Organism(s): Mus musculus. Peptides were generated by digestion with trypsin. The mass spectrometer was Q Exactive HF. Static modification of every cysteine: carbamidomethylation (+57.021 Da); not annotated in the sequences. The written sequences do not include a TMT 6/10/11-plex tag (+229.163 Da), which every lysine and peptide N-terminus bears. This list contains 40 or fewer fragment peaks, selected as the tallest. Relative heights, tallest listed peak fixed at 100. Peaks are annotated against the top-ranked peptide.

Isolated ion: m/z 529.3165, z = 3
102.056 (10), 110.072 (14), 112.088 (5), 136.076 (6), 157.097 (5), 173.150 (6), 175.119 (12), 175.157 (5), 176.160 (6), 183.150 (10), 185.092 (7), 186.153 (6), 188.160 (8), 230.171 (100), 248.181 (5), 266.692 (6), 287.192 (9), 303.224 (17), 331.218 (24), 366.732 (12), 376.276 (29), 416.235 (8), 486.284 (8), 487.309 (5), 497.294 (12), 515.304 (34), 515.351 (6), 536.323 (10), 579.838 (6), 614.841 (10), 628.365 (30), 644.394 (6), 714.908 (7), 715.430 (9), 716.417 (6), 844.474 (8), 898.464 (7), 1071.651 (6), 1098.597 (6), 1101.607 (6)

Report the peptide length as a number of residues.
Residues: 10.

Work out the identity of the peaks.
230.17: cleaved tag
515.30: b3
628.37: y9^2+
376.28: y1
331.22: b1
303.22: a1
366.73: y4^2+
497.29: b3-18
102.06: imm E
536.32: y7^2+
715.43: y4-17
844.47: y5-17
185.09: internal-PS
515.35: y2-17
266.69: y2^2+
579.84: y8^2+
644.39: y3-17
487.31: a3
157.10: internal-PS-28
112.09: imm R-17

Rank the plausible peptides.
{"TPSPIEAERK": "99%"}